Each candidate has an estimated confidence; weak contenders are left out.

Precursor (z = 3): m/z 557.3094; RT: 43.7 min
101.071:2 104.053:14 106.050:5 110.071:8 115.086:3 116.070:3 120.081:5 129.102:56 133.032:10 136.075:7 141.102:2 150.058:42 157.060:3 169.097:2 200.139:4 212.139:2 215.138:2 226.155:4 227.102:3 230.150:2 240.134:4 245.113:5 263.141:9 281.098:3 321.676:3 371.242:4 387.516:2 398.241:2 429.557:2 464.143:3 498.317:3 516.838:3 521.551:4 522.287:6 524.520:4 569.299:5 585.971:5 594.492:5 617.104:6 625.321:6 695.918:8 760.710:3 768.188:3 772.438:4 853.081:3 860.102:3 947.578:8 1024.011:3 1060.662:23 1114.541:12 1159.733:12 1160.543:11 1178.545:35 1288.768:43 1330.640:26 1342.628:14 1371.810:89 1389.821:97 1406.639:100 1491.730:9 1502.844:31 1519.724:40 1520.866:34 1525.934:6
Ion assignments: 1389.821 b12; 1371.810 b12-18; 1288.768 b11; 150.058 y1; 1520.866 b13; 1502.844 b13-18; 1060.662 b9; 104.053 immonium M; 1159.733 b10; 110.071 immonium H; 947.578 b8; 226.155 internal KP; 371.242 b3; 281.098 y2; 215.138 b2
Candidate: TLRKPTHIIVETMM
Posterior probability: 99%
Mods: none; Chemical formula: C73H128N20O20S2; Monoisotopic mass: 1668.9055 Da; Precursor error: +0.5 ppm; Explained intensity: 47%; Backbone bonds with an ion: 8 of 13; Observed mass: 1668.906 Da; Stretches of unproven order: T1-L2, K4-I8

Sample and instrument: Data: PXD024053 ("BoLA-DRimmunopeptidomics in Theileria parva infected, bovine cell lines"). The analysed material came from Bos taurus. No protease was added before measurement.